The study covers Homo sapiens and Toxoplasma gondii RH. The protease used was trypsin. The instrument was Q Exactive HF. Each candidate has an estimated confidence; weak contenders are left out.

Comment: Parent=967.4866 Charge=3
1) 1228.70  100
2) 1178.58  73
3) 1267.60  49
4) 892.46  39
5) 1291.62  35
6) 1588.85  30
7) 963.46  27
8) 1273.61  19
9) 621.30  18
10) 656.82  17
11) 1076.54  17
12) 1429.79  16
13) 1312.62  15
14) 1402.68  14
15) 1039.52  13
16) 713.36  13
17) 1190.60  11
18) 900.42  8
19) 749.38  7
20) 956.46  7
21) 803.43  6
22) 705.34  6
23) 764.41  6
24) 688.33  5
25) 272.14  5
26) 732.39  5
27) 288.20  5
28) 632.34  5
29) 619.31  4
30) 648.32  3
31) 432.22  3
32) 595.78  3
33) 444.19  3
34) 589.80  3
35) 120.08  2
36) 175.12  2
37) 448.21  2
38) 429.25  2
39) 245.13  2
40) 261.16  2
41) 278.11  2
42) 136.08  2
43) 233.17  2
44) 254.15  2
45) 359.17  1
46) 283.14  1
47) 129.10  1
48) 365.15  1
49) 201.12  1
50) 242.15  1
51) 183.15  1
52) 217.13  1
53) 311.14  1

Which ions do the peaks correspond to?
y1 175.12; y5 619.31; y6 732.39; y7 803.43; y8 963.46; y9 1076.54; y10 1190.60; y10^2 595.78; y11 1291.62; y14 1588.85; b2 272.14; b6 764.41; b7 892.46; b10^2 621.30; b11 1312.62; b11^2 656.82; b12^2 713.36; y11-18 1273.61; LS internal 201.12; LQ internal 242.15; immonium Y 136.08

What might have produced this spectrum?
DRHELLQYEGALALTNLC[Carbamidomethyl]ALSEEVR (good)

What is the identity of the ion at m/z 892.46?
The m/z 892.46 peak is b7, meaning the first 7 residues (DRHELLQ), charge 1+.

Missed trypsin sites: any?
missed=1; after R2.

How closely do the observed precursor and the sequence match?
The m/z should be 967.4905 in theory, so the error is -4.1 ppm.

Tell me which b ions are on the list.
b2, b6, b7, b10, b11 and b12.